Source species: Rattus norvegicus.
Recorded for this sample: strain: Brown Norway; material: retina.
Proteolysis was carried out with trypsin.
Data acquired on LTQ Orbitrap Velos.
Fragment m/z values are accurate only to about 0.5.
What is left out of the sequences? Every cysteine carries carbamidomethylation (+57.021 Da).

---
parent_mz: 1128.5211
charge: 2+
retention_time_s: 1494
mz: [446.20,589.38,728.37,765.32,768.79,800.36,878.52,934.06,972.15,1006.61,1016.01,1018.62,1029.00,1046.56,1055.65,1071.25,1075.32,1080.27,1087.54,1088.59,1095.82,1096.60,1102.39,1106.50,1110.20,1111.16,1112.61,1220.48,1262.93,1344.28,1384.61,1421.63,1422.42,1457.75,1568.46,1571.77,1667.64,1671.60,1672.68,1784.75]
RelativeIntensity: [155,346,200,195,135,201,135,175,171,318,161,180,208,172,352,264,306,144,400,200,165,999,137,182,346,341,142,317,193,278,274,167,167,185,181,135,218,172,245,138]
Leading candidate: DVKEIYSHM[Oxidation]TCATDTQNVK (confidence 0.90)
Chemical formula: C93H150N26O35S2
Theoretical neutral mass: 2255.0198 Da
Explained intensity: 24%
Ions assigned:
- y5, 589.38
- b8, 972.15
- b18 2+, 1055.65
- y18 2+, 1071.25
- b9-NH3, 1102.39
- b10, 1220.48
- y12, 1421.63
- b14, 1667.64
- y14, 1671.60
- y15, 1784.75